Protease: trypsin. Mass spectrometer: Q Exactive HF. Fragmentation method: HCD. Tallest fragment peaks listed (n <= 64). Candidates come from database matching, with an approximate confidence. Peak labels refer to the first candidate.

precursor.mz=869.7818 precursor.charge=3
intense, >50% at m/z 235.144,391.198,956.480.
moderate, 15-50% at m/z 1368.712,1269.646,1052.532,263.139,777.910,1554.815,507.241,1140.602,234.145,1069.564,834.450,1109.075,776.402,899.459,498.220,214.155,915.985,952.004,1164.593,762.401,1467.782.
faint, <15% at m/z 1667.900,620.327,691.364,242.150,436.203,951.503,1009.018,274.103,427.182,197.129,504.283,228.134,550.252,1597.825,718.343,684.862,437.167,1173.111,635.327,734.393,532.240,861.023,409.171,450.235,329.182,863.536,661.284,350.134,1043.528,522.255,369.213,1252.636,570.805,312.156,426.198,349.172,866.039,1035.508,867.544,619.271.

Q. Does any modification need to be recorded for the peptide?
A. No, there is none to report.

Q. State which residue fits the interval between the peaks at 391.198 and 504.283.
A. The peaks are 113.085 apart, matching leucine or isoleucine (L/I) with residue mass 113.084.

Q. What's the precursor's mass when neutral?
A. Result 2606.324 Da; calc: (m/z − 1.00728) × 3.

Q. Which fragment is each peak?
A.
- 234.145: y2 +SK
- 349.172: y3 +D
- 436.203: y4 +S
- 507.241: y5 +A
- 620.327: y6 +I
- 691.364: y7 +A
- 762.401: y8 +A
- 899.459: y9 +H
- 450.235: y9++
- 956.480: y10 +G
- 1069.564: y11 +L
- 1140.602: y12 +A
- 570.805: y12++
- 1269.646: y13 +E
- 635.327: y13++
- 1368.712: y14 +V
- 684.862: y14++
- 1467.782: y15 +V
- 734.393: y15++
- 1554.815: y16 +S
- 777.910: y16++
- 1667.900: y17 +L
- 834.450: y17++
- 915.985: y18++ +Y
- 951.503: y19++ +A
- 1009.018: y20++ +D
- 1052.532: y21++ +S
- 1109.075: y22++ +L
- 1173.111: y23++ +Q
- 263.139: b2 +YV
- 391.198: b3 +Q
- 504.283: b4 +L
- 1043.528: y21-H2O++
- 1164.593: y23-NH3++
- 1035.508: b9-H2O
- 235.144: a2
- 214.155: internal QL-CO
- 228.134: internal VQ
- 242.150: internal QL
- 274.103: internal SDA
- 329.182: internal QLS
- 350.134: internal DAY
- 437.167: internal SDAY
- 952.004: y19++ 13C

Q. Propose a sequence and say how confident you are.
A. YVQLSDAYLSVVEALGHAAIASDSK (high)